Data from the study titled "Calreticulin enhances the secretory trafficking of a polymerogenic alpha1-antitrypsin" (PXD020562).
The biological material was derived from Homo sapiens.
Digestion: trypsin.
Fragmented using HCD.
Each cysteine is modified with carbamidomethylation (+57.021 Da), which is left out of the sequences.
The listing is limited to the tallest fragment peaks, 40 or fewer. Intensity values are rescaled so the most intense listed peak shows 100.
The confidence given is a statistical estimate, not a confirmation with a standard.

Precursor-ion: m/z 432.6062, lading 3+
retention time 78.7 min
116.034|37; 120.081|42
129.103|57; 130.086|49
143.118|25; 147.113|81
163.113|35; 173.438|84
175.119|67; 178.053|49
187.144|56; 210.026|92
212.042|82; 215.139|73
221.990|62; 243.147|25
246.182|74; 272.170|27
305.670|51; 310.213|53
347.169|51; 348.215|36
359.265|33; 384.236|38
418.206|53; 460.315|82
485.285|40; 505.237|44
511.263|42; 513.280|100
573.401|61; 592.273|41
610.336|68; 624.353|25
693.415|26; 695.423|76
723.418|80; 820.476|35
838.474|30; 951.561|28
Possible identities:
1. VQREPLLTLVK (prob. 0.99)
Mods: none
Chemical formula: C59H106N16O16
Error: -0.4 ppm
Intensity explained: 44%
Bonds covered: 8 of 10
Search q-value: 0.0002
Organism: Homo sapiens
Measured neutral mass: 1294.797 Da
Residues the ladder does not order: V1-R3
Fragment assignments:
147.113  y1+
246.182  y2+
359.265  y3+
460.315  y4+
573.401  y5+
384.236  b3+
513.280  b4+
610.336  b5+
305.670  b5++
723.418  b6+
129.103  y1-H2O+
130.086  y1-NH3+
485.285  a4+
695.423  a6+
511.263  QREP internal